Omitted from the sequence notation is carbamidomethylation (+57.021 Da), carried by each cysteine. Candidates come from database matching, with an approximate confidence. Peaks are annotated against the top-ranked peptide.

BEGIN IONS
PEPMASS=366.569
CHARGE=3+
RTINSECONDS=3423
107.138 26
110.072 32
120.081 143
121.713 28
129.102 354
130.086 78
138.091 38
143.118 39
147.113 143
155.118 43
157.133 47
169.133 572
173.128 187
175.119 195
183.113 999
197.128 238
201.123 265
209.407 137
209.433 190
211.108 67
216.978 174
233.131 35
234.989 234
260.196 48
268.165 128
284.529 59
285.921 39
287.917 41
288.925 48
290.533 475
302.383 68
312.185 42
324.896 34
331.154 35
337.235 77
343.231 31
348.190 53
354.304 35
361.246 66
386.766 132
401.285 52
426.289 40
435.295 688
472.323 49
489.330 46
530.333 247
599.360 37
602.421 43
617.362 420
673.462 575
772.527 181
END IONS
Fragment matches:
129.102: y1-18
130.086: y1-17
147.113: y1
201.123: a2
211.108: b2-18
260.196: y2
268.165: int. PVA
290.533: y8^3+
337.235: y6^2+
343.231: y3-18
361.246: y3
386.766: y7^2+
426.289: y8-18^2+
435.295: y8^2+
489.330: y4
602.421: y5
673.462: y6
772.527: y7
Sequence: EVPVAIKTLK
Certainty: 99%
Runners-up: none close
PTMs: none
Explained intensity: 43%
Bonds covered: 8 of 9
Protein's organism: Homo sapiens
Observed mass: 1096.685 Da
Residues the ladder does not order: E1-V2

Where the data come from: Organism of origin: Homo sapiens. Sample details: material: cultured breast cancer cells. Proteins were proteolysed with trypsin. The data were collected using HCD fragmentation.